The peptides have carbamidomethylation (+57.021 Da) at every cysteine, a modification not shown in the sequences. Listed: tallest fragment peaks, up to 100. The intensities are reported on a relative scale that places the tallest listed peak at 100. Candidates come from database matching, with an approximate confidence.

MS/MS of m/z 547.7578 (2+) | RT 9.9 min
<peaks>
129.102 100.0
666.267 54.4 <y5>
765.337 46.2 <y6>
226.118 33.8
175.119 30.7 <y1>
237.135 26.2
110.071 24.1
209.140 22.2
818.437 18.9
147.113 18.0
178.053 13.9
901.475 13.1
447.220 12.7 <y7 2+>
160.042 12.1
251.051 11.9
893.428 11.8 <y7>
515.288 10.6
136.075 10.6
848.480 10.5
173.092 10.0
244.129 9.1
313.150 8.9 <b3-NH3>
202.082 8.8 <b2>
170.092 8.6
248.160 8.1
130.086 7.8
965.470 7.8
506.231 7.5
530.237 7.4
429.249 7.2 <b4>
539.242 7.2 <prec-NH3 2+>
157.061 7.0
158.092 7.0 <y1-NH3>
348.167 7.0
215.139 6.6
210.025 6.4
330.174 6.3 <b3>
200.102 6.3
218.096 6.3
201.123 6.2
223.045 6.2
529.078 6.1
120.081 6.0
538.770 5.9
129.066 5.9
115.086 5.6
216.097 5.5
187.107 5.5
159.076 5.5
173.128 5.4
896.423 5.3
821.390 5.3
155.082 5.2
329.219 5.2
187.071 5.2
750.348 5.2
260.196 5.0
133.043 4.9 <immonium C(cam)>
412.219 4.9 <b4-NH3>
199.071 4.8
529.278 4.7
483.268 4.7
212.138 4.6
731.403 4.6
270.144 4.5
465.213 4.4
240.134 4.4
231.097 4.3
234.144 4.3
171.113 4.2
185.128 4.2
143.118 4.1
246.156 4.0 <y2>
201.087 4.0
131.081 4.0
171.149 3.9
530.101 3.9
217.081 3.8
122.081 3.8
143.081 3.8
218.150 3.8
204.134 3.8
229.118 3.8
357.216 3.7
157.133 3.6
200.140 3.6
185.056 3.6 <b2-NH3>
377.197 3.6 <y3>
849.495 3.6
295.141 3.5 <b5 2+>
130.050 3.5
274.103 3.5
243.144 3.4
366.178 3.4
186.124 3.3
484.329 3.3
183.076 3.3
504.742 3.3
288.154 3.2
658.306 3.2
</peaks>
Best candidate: SNKVCEMAR [very strong]
Modifications: only the fixed ones; Formula: C42H75N15O15S2; Calculated monoisotopic mass: 1093.5008 Da; Precursor mass error: +0.2 ppm; Backbone bonds with an ion: 7 of 8; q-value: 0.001; Cleavage: one end was not made by the enzyme; Order not fixed by the main ion series: S1-N2

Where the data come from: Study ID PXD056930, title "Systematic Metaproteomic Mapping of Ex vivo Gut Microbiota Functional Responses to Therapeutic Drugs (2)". Sample details: organism: human gut metagenome; material: feces (ex vivo cultured gut microbiota). The protein sample was treated with trypsin for digestion. Measured on Orbitrap Exploris 480 (HCD).